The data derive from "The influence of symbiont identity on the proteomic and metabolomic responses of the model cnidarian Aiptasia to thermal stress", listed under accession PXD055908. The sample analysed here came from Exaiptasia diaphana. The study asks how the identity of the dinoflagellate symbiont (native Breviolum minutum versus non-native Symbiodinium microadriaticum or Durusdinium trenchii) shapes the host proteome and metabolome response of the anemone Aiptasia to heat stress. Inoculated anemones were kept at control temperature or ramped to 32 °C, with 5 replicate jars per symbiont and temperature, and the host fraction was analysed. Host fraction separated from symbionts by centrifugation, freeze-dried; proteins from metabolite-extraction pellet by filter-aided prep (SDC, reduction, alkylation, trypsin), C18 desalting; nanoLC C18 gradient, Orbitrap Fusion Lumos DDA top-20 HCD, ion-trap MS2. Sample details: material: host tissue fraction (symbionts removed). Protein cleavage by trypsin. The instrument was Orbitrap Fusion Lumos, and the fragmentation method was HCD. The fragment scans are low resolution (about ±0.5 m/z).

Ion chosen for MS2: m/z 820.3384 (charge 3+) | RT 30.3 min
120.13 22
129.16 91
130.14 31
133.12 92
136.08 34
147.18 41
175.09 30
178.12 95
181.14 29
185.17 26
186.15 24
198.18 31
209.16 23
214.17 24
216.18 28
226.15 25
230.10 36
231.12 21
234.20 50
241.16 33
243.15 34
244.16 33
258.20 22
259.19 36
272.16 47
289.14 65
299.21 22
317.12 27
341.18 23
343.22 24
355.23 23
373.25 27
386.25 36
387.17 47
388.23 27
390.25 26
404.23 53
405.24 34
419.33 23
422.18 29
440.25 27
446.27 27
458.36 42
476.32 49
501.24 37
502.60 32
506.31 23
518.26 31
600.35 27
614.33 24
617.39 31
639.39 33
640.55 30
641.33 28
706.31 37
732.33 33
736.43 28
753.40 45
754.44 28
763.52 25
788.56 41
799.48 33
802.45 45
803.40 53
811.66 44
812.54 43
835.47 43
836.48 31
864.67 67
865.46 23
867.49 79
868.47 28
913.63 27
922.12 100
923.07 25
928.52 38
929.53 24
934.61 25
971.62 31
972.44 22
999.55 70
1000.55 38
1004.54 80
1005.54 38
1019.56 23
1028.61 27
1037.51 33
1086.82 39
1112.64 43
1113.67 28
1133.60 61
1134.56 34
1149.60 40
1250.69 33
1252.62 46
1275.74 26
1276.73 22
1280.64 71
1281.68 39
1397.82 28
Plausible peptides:
- C[Carbamidomethyl]QDNVDSC[Carbamidomethyl]TVFEHNNYGGQSK (almost certain, 99%)
Mods: carbamidomethylation on C1 and carbamidomethylation on C8
Share of listed intensity explained: 40%
Bonds covered: 15 of 20
Precursor neutral mass: 2457.993 Da
Order not shown by the fragments: C1-Q2, S7-V10, G18-Q19
Assigned peaks: imm(F) (120.13); y1-H2O (129.16); a1 (133.12); imm(Y) (136.08); y1 (147.18); y2-H2O (216.18); y2 (234.20); b2 (289.14); b3 (404.23); y4 (419.33); y5 (476.32); b4 (518.26); b5-NH3 (600.35); b5 (617.39); y6 (639.39); b6 (732.33); y7-NH3 (736.43); y7 (753.40); y7 iso1 (754.44); y15^2 (864.67); y8 (867.49); y8 iso1 (868.47); y16^2 (922.12); y17^2 (971.62); y9 (1004.54); y9 iso1 (1005.54); y18-H2O^2 (1019.56); y18^2 (1028.61); y10 (1133.60); y10 iso1 (1134.56); y11 (1280.64); y11 iso1 (1281.68)